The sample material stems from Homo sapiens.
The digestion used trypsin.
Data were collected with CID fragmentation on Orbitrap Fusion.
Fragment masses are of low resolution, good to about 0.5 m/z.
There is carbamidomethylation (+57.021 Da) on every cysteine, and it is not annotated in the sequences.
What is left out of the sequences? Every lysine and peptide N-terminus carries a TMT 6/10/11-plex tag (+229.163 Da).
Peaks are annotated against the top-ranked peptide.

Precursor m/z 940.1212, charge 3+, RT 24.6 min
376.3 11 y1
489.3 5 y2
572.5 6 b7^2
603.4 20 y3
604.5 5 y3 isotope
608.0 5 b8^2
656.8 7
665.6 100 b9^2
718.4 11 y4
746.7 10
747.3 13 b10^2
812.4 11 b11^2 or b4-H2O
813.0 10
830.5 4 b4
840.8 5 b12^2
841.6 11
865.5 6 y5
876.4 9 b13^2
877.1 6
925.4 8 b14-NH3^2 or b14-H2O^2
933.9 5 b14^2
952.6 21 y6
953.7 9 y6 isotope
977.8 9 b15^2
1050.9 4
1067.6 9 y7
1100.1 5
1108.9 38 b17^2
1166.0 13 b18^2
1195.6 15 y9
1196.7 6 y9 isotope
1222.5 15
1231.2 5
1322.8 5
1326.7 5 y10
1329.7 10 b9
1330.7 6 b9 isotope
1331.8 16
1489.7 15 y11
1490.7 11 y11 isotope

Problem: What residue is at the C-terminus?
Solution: K = lysine.

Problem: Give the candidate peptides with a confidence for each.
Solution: {"ERWEQGQADYMGADSFDNIK": "very high"}

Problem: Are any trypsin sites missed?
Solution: 1 left uncut: after R2.